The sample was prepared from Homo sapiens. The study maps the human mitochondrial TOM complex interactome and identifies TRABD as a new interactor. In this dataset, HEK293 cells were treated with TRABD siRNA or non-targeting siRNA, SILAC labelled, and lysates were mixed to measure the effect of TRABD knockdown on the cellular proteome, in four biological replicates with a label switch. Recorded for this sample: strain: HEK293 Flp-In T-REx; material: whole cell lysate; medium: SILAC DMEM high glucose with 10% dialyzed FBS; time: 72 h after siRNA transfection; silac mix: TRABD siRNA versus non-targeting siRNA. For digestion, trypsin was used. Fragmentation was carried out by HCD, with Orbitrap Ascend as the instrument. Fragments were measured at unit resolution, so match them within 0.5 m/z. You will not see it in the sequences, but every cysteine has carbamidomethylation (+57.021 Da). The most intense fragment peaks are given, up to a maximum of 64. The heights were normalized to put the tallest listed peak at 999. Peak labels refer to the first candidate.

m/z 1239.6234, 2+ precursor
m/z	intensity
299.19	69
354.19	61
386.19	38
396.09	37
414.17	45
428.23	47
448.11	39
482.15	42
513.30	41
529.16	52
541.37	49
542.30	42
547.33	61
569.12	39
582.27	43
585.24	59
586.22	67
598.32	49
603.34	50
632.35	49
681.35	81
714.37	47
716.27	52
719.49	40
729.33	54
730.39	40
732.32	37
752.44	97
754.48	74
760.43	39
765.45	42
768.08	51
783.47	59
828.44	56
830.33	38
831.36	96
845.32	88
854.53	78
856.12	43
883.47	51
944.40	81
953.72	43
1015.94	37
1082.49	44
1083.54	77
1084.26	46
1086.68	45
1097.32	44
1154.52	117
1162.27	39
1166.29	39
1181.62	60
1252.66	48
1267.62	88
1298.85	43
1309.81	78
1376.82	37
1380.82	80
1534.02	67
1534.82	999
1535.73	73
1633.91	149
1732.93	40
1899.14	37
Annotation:
- y7, 783.47
- y8 +A, 854.53
- y10 +EV, 1082.49
- y11 +V, 1181.62
- y12 +A, 1252.66
- y13 +G, 1309.81
- y14 +A, 1380.82
- y15^2 +G, 719.49
- y16 +P, 1534.82
- y16^2, 768.08
- y17 +V, 1633.91
- y18 +V, 1732.93
- b3 +NAI, 299.19
- b4 +D, 414.17
- b5 +D, 529.16
- b6 +G, 586.22
- b8 +CV, 845.32
- b9 +V, 944.40
- y7-H2O, 765.45
- b4-H2O, 396.09
- b6-NH3, 569.12
- b7-NH3, 729.33
- b8-NH3, 828.44
- a4, 386.19
- y16 M+1, 1535.73
Best candidate: NAIDDGCVVPGAGAVEVAMAEALIK(+8) - confident, 99%
PTMs: a heavy SILAC label on K25
Bond coverage: 15 of 24
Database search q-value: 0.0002
Protein: T-complex protein 1 subunit zeta (CCT6A, P40227)
Residues: 400-424
Species: Homo sapiens
Order not fixed by the main ion series: N1-I3, E16-V17, M19-K25